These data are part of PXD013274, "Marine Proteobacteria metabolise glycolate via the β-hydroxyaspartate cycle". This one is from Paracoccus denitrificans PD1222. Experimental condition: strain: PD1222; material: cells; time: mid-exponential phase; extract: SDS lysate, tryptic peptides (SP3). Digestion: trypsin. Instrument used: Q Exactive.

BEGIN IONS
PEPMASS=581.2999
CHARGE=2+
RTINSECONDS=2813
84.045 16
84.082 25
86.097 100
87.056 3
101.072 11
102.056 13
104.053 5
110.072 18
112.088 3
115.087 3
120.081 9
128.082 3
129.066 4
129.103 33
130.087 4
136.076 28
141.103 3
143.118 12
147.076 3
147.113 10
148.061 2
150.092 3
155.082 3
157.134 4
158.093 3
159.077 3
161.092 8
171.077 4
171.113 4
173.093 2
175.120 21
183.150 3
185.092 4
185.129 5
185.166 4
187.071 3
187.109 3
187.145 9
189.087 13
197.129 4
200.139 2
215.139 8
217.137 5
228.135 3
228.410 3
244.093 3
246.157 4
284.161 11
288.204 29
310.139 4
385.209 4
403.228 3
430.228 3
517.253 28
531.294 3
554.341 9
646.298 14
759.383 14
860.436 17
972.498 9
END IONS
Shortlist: {"TSLTIEPMNR": "near certain, 99%"}
Modified residues: none | Theoretical neutral mass: 1160.5860 Da | Error: -0.6 ppm | Bond coverage: 6 of 9 | Protein match: Hydroxypyruvate isomerase (Pden_3899, A1B8X1) | Protein's organism: Paracoccus denitrificans | Measured neutral mass: 1160.585 Da | Residues the ladder does not order: T1-S2, P7-N9
Fragment annotation: immonium E-H2O = 84.045; immonium L/I = 86.097; immonium N = 87.056; immonium E = 102.056; immonium M = 104.053; immonium R-NH3 = 112.088; y1-NH3 = 158.093; a2 = 161.092; b2-H2O = 171.077; y1 = 175.120; internal LT-CO = 187.145; b2 = 189.087; internal LT-H2O = 197.129; internal LT = 215.139; b3-H2O = 284.161; b4-H2O = 385.209; y4 = 517.253; y5 = 646.298; y6 = 759.383; y7 = 860.436